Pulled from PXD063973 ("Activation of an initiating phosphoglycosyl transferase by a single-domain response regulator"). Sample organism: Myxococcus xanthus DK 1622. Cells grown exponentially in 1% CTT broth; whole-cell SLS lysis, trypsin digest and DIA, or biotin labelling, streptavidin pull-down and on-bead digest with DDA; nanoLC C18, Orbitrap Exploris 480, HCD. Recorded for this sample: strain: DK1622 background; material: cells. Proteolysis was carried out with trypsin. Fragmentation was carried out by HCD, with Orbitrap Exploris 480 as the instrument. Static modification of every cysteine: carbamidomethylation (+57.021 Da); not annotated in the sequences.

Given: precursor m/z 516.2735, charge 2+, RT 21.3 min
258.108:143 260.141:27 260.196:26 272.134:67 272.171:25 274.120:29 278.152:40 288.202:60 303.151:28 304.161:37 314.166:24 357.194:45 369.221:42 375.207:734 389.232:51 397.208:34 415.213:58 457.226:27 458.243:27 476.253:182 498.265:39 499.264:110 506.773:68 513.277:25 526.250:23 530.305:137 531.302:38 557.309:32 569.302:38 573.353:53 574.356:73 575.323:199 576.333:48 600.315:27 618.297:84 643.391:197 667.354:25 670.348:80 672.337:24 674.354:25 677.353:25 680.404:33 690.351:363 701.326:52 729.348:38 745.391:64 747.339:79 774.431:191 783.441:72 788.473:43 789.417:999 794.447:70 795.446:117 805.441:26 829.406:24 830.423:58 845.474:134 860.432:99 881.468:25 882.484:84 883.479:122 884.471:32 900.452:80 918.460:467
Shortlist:
1. IEVDVTPMK | 0.99
Mods: none | Formula: C45H78N10O15S | Theoretical neutral mass: 1030.5369 Da | Source protein: Large ribosomal subunit protein bL25 (rplY, Q1D293) | Organism: Myxococcus xanthus | Measured neutral mass: 1030.532 Da | Residues whose order the peaks leave open: M8-K9
Peak assignments:
- 260.141: y2-H2O
- 278.152: y2
- 357.194: y3-H2O
- 375.207: y3
- 457.226: b4
- 458.243: y4-H2O
- 476.253: y4
- 557.309: y5-H2O
- 575.323: y5
- 672.337: y6-H2O
- 690.351: y6
- 789.417: y7
- 900.452: y8-H2O
- 918.460: y8